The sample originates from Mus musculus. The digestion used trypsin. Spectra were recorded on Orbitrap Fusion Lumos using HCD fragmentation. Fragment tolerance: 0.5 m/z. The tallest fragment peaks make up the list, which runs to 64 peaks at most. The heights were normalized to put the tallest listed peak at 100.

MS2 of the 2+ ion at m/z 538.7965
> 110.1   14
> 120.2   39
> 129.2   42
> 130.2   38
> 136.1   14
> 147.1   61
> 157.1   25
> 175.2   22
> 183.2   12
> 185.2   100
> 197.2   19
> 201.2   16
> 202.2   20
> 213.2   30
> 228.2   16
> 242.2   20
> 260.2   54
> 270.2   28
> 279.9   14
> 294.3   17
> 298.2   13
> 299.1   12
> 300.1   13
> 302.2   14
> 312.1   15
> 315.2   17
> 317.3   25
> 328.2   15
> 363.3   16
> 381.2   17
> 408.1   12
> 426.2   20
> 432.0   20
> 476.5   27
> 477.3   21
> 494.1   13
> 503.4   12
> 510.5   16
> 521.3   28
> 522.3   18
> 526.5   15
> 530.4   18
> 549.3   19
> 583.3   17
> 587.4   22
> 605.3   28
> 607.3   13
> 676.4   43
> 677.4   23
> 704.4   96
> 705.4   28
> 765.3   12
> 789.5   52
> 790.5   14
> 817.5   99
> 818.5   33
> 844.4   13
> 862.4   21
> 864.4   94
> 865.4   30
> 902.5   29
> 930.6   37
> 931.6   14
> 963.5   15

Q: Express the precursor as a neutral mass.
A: Take the m/z, subtract 1.00728, multiply what remains by 2, and you get 1075.578 Da.

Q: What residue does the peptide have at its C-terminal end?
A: It is lysine (K).

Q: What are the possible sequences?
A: LVGMLMDGLK
Probability: 99%

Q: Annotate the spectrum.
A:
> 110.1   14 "unassigned"
> 120.2   39 "unassigned"
> 129.2   42 "y1-H2O"
> 130.2   38 "unassigned"
> 136.1   14 "unassigned"
> 147.1   61 "y1"
> 157.1   25 "unassigned"
> 175.2   22 "unassigned"
> 183.2   12 "unassigned"
> 185.2   100 "a2"
> 197.2   19 "unassigned"
> 201.2   16 "unassigned"
> 202.2   20 "unassigned"
> 213.2   30 "b2"
> 228.2   16 "unassigned"
> 242.2   20 "a3 or y2-H2O"
> 260.2   54 "y2"
> 270.2   28 "b3"
> 279.9   14 "unassigned"
> 294.3   17 "unassigned"
> 298.2   13 "unassigned"
> 299.1   12 "unassigned"
> 300.1   13 "unassigned"
> 302.2   14 "unassigned"
> 312.1   15 "unassigned"
> 315.2   17 "unassigned"
> 317.3   25 "y3"
> 328.2   15 "unassigned"
> 363.3   16 "unassigned"
> 381.2   17 "unassigned"
> 408.1   12 "unassigned"
> 426.2   20 "unassigned"
> 432.0   20 "unassigned"
> 476.5   27 "unassigned"
> 477.3   21 "unassigned"
> 494.1   13 "unassigned"
> 503.4   12 "unassigned"
> 510.5   16 "unassigned"
> 521.3   28 "unassigned"
> 522.3   18 "unassigned"
> 526.5   15 "unassigned"
> 530.4   18 "unassigned"
> 549.3   19 "unassigned"
> 583.3   17 "unassigned"
> 587.4   22 "unassigned"
> 605.3   28 "unassigned"
> 607.3   13 "unassigned"
> 676.4   43 "y6"
> 677.4   23 "y6 iso1"
> 704.4   96 "unassigned"
> 705.4   28 "unassigned"
> 765.3   12 "unassigned"
> 789.5   52 "unassigned"
> 790.5   14 "unassigned"
> 817.5   99 "b8"
> 818.5   33 "b8 iso1"
> 844.4   13 "unassigned"
> 862.4   21 "unassigned"
> 864.4   94 "y8"
> 865.4   30 "y8 iso1"
> 902.5   29 "a9"
> 930.6   37 "b9"
> 931.6   14 "b9 iso1"
> 963.5   15 "y9"

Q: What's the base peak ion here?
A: It is a2 at m/z 185.2: the first 2 residues (LV), charge 1+, minus CO.

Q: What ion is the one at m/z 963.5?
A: The ion at m/z 963.5 is y9, corresponding to the last 9 residues (VGMLMDGLK), charge 1+.

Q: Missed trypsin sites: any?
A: Count: 0.